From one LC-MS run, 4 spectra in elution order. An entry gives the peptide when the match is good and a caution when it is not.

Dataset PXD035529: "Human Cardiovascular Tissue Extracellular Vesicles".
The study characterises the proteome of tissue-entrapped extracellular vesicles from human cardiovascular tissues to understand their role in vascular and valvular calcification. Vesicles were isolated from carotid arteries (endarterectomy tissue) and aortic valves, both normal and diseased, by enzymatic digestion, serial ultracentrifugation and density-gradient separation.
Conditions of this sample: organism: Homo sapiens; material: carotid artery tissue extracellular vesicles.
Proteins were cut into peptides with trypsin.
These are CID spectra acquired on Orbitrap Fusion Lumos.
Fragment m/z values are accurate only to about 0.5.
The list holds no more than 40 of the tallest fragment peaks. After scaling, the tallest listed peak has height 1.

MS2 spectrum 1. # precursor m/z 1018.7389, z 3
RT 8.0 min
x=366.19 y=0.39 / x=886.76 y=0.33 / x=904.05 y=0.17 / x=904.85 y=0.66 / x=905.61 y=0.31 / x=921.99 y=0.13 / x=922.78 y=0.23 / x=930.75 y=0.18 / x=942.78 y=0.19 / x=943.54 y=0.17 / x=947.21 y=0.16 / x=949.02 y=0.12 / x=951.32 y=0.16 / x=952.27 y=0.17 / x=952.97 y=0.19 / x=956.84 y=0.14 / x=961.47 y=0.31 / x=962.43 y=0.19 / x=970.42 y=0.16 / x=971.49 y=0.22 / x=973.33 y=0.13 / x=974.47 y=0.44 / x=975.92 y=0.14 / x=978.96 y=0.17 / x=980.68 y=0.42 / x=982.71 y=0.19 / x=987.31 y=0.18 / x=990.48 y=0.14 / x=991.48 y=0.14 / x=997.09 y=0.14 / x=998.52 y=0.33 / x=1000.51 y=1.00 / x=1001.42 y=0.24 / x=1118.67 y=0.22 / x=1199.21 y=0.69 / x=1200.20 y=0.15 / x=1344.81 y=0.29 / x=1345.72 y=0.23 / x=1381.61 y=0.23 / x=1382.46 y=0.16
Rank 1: unidentified

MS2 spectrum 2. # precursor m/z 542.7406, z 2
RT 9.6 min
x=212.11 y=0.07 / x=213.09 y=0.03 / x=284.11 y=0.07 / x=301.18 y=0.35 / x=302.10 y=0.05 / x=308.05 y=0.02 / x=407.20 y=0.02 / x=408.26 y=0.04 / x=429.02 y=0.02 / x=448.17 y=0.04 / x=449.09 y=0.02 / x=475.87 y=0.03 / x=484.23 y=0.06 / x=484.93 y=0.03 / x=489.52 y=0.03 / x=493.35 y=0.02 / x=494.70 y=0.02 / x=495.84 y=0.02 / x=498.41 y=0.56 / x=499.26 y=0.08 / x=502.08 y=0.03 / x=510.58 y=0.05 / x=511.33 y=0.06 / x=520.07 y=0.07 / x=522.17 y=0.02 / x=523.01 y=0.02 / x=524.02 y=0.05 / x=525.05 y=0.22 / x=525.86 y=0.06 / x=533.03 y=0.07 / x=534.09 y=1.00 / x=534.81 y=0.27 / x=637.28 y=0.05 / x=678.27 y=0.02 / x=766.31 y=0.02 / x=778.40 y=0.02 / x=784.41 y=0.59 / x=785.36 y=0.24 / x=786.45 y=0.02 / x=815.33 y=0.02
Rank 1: not identified

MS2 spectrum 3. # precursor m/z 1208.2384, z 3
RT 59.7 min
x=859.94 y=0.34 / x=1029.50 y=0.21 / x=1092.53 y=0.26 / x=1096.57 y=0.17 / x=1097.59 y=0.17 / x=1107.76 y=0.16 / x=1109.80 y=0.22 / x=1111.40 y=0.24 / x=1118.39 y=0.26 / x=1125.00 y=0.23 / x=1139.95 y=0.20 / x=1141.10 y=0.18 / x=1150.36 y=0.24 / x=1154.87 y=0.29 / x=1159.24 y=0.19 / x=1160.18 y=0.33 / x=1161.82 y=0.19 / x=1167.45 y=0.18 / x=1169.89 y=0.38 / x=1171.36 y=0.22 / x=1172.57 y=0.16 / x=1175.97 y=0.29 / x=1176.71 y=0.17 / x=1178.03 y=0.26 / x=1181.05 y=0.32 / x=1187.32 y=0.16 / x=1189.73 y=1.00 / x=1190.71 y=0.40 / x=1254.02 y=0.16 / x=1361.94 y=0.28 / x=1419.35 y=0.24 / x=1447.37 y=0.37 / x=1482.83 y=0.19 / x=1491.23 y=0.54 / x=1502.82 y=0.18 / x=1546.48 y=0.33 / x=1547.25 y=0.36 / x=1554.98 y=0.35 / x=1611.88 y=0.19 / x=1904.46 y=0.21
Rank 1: RPNGDIVGYLVTCEMAQGGGPATAFRVDGDSPESR
Assignment confidence: possible, 60%
Not ruled out: other - possible, 40%
Annotated peaks:
859.94	y17^2
1169.89	y23^2
1254.02	b25^2
1150.36	b34^3 or y34-H2O^3

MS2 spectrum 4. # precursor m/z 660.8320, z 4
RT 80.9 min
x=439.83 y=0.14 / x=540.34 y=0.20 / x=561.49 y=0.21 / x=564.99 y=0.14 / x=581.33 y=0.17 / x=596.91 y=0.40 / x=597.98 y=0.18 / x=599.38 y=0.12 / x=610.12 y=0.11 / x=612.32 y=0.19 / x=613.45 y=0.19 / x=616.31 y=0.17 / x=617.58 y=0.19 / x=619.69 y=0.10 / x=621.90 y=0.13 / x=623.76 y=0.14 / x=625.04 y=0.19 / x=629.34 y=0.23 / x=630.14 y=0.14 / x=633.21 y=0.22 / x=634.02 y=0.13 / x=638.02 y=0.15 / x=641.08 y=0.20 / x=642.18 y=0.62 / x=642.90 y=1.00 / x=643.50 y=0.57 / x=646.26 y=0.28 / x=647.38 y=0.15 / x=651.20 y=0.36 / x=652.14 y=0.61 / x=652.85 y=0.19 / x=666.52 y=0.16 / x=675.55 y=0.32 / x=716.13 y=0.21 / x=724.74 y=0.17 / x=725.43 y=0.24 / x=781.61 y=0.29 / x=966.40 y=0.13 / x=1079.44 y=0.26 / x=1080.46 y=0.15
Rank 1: TGVDTEAEYIIVDLDKPAETTGFR
Assignment confidence: probable, 90%
Annotated peaks:
581.33	y5
439.83	y8^2 +PAE
561.49	y10^2 +DK
675.55	y12^2 +DL
724.74	y13^2 +V
613.45	y16^3 +YII
966.40	b9
1079.44	b10 +I
596.91	b11^2 +I
646.26	b12^2 or a7
781.61	y14^2 or y7
1080.46	b10 13C